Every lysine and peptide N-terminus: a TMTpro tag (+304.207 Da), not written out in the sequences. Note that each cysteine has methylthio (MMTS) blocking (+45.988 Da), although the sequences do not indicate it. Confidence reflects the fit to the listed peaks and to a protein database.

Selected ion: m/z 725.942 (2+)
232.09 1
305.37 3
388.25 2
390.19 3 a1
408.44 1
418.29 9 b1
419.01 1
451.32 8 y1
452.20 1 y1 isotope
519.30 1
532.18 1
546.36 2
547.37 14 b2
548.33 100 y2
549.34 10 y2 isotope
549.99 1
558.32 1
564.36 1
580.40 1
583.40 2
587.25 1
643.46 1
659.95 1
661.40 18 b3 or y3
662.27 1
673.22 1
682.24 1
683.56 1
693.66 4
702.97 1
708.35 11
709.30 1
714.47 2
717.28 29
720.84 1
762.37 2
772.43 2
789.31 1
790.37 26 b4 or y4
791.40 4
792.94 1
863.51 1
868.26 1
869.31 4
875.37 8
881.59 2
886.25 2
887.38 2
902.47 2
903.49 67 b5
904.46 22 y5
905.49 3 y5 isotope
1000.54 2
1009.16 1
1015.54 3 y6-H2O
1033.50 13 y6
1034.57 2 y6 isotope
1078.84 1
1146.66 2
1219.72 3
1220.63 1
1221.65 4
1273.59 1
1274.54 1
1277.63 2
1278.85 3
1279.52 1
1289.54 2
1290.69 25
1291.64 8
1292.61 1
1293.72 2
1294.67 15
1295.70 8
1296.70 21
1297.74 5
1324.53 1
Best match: LENEIPK (0.98)
PTMs: only the fixed ones
Elemental formula: C53[13C]14H113N11[15N]4O19
Intensity explained: 58%
Cleavages seen: 4 of 6
Source protein: Transcriptional regulator Kaiso (ZBTB33, Q86T24)
Location: 459-465
Species: Homo sapiens
Observed mass: 1449.869 Da

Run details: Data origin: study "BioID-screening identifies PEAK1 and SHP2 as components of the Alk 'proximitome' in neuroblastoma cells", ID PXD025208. Sampled organism(s): Homo sapiens. The study used BioID proximity labelling to identify proteins near the receptor tyrosine kinase ALK in neuroblastoma cells. Cells expressing inducible ALK-BirA* fusions were stimulated with ALKAL ligands with or without the ALK inhibitor lorlatinib. Biotinylated proteins were pulled down and quantified by TMT multiplexing. Sample conditions: strain: neuroblastoma cell line expressing inducible ALK-BirA*; material: cells; extract: streptavidin pull-down of biotinylated proteins. Digestion was done with trypsin. Setup: Orbitrap Fusion Lumos, CID. Expect fragment mass errors of up to 0.5 m/z.